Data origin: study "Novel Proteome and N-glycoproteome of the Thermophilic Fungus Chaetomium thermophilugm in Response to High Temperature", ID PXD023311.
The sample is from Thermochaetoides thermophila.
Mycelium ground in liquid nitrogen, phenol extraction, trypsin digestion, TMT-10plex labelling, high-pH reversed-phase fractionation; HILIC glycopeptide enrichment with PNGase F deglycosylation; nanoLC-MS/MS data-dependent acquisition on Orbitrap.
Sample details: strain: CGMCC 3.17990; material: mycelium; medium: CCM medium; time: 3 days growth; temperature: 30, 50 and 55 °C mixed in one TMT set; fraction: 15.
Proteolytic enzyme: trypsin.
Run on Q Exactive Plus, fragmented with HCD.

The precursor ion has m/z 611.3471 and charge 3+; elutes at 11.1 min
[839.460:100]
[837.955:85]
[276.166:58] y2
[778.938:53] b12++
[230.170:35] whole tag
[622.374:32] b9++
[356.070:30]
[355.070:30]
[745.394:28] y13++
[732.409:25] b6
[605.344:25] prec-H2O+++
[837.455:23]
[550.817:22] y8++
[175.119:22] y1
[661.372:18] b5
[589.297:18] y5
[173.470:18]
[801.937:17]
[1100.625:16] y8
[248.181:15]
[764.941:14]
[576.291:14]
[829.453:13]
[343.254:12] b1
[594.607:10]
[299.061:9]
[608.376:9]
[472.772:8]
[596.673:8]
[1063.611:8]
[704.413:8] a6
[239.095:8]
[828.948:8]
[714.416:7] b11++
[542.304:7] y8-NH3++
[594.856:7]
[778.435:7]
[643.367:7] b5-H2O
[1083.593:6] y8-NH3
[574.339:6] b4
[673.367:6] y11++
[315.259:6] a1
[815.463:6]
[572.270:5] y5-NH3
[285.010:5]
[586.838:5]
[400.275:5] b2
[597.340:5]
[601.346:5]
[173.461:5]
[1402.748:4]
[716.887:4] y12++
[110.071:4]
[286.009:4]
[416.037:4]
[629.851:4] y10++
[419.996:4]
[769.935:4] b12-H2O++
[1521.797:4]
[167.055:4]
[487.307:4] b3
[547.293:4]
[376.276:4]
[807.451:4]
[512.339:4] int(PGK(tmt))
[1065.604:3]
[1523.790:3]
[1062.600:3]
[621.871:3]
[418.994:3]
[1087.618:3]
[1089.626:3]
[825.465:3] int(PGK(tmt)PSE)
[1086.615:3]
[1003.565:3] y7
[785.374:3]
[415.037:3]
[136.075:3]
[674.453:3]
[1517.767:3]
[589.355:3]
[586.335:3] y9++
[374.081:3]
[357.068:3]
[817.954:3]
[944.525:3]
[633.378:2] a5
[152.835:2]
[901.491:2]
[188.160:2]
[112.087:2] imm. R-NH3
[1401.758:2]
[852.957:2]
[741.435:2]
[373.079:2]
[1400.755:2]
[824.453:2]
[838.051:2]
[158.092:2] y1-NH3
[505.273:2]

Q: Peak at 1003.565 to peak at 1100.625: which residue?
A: Peak-to-peak difference 97.060; matches proline (P), residue mass 97.053.

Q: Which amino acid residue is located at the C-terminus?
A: Arginine, written R.

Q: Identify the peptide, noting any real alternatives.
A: (tmt)-LGSSSAPGK(tmt)PSETR
Posterior probability: 0.99

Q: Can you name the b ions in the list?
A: b1, b2, b3, b4, b5, b6, b9, b11 and b12.

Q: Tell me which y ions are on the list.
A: y1, y2, y5, y7, y8, y9, y10, y11, y12 and y13.